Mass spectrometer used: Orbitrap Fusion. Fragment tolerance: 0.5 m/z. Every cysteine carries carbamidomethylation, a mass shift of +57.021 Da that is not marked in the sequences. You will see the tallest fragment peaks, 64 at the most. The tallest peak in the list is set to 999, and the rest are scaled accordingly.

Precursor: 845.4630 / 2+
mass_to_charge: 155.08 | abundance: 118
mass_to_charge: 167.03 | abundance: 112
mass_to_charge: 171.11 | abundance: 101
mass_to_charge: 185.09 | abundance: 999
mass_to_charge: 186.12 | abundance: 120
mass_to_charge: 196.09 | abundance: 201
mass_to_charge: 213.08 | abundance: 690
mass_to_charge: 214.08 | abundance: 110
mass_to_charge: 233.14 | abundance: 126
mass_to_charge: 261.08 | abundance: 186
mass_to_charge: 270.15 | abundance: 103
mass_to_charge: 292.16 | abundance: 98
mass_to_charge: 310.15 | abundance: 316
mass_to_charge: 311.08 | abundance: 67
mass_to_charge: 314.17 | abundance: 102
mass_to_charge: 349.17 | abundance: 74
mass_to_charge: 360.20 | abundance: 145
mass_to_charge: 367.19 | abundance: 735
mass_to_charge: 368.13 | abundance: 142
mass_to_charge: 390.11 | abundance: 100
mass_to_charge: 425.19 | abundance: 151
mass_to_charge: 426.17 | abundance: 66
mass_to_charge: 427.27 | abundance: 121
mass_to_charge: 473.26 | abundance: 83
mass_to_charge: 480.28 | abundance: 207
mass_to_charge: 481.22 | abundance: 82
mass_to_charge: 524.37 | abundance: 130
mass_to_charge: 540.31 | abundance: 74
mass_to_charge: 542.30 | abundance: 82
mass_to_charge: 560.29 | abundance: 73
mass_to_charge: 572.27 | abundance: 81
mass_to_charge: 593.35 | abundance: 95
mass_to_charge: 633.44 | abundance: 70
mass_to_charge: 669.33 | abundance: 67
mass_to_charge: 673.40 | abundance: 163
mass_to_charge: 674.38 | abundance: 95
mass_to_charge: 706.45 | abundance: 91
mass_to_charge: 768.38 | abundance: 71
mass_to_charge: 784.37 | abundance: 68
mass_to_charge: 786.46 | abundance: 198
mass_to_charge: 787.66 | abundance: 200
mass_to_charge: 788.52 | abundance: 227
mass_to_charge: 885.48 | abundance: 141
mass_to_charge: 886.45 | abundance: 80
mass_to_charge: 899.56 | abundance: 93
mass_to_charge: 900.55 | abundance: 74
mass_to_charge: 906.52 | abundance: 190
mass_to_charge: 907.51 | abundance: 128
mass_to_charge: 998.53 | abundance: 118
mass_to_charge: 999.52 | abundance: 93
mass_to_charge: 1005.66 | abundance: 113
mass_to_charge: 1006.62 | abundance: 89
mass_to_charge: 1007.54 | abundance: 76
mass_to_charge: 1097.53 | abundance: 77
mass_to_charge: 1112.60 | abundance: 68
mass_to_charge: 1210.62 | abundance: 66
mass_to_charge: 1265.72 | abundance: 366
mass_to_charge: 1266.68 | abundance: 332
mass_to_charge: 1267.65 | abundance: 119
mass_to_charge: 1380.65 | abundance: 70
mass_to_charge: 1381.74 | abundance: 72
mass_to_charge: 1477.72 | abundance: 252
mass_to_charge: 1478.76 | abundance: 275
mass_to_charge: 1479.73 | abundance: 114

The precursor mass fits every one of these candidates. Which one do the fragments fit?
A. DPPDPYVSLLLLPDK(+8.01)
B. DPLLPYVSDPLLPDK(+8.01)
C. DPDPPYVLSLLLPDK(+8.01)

The peptide is DPPDPYVSLLLLPDK(+8.01) (A).

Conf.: 0.99
Peaks accounted for: 155.08 [y1], 270.15 [y2], 367.19 [y3], 480.28 [y4], 593.35 [y5], 706.45 [y6], 906.52 [y8], 1005.66 [y9], 1265.72 [y11], 633.44 [y11 2+], 1380.65 [y12], 1477.72 [y13], 213.08 [b2], 310.15 [b3], 425.19 [b4], 784.37 [b7], 1097.53 [b10], 1210.62 [b11], 349.17 [y3-H2O], 196.09 [b2-NH3], 292.16 [b3-H2O], 185.09 [a2], 368.13 [y3 M+1], 481.22 [y4 M+1], 907.51 [y8 M+1], 1006.62 [y9 M+1], 1266.68 [y11 M+1], 1381.74 [y12 M+1], 1478.76 [y13 M+1]